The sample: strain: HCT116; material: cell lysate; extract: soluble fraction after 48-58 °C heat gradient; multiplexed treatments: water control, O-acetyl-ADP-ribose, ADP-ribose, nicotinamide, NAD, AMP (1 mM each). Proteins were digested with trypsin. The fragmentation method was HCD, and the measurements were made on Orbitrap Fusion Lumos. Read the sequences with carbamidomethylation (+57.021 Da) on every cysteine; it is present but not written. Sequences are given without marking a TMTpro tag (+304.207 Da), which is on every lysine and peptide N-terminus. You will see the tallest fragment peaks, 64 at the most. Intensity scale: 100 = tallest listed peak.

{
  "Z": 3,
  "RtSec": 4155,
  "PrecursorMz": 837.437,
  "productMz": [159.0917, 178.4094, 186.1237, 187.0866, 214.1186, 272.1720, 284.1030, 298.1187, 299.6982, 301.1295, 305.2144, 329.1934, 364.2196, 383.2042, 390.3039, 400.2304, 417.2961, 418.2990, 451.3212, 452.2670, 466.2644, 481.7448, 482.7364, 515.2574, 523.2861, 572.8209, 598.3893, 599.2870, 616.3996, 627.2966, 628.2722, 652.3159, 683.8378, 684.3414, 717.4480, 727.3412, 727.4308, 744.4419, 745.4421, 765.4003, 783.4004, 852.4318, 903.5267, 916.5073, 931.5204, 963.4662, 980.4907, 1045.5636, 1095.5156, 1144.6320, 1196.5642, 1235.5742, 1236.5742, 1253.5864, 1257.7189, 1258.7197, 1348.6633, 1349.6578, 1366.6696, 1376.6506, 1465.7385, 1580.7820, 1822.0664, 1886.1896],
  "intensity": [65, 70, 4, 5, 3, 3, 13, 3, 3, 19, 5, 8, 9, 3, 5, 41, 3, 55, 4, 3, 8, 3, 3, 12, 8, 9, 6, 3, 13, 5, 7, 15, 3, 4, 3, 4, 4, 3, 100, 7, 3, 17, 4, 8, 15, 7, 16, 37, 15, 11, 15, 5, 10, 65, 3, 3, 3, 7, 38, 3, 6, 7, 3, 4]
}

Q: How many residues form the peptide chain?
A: Length: 20 residues.

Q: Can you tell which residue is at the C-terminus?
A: R, arginine.

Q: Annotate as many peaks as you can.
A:
159.0917 → imm(W)
186.1237 → internal NV-CO
214.1186 → internal NV
272.1720 → y2
301.1295 → internal WN
305.2144 → tag ion
329.1934 → y3
383.2042 → y7++
390.3039 → a1
400.2304 → y4
418.2990 → b1
481.7448 → y9-H2O++
515.2574 → y5
598.3893 → b3-H2O
616.3996 → b3
627.2966 → y12++
628.2722 → internal PTEWN
652.3159 → y6
683.8378 → y13++
684.3414 → y13++ iso1
717.4480 → a4
727.3412 → internal PTEWNV
727.4308 → b4-H2O
745.4421 → b4
765.4003 → y7
852.4318 → y8
903.5267 → a5
931.5204 → b5
963.4662 → y9-NH3
980.4907 → y9
1045.5636 → b6
1095.5156 → y10
1144.6320 → b7
1196.5642 → y11
1235.5742 → y12-H2O
1253.5864 → y12
1257.7189 → b8
1258.7197 → b8 iso1
1348.6633 → y13-H2O
1366.6696 → y13
1465.7385 → y14

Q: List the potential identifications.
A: LPTEWNVLGTDQSLHDAGPR
ID confidence: 99%

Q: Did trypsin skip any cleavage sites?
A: No, none.